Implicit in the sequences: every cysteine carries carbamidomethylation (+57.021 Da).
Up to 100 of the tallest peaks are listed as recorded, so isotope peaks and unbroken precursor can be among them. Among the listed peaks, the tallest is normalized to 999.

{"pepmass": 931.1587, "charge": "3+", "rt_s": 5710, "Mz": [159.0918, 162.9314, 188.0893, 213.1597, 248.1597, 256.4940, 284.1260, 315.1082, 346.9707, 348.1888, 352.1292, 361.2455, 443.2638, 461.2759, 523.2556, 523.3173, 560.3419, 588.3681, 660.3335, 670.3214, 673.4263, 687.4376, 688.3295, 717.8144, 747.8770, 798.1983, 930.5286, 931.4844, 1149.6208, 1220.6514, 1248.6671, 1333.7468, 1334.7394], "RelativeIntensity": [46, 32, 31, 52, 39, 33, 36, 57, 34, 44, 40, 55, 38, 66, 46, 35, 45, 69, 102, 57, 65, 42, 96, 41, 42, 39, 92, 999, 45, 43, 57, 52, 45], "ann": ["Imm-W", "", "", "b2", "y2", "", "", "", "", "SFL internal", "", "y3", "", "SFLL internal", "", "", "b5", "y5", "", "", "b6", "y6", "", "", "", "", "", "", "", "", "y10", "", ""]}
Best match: LVSFLLLDPTSDGGQWDM[Oxidation]LVNLITK, good, 90%
Formula: C127H203N29O39S; Error: +1.0 ppm; Bonds covered: 8 of 24; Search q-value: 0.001; Source protein: Bleomycin hydrolase (Dmel\CG1440, X2JEJ0); Protein's organism: Drosophila melanogaster; Precursor neutral mass: 2790.454 Da

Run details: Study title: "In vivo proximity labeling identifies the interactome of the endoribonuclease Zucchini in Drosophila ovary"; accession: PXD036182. This one is from Drosophila melanogaster. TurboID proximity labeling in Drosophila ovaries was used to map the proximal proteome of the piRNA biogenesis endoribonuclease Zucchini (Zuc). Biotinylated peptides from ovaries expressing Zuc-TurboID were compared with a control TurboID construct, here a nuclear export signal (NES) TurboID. Sample details: material: ovary; extract: streptavidin-enriched biotinylated peptides. For digestion, trypsin was used. The spectra come from Orbitrap Eclipse, and fragmentation was by HCD.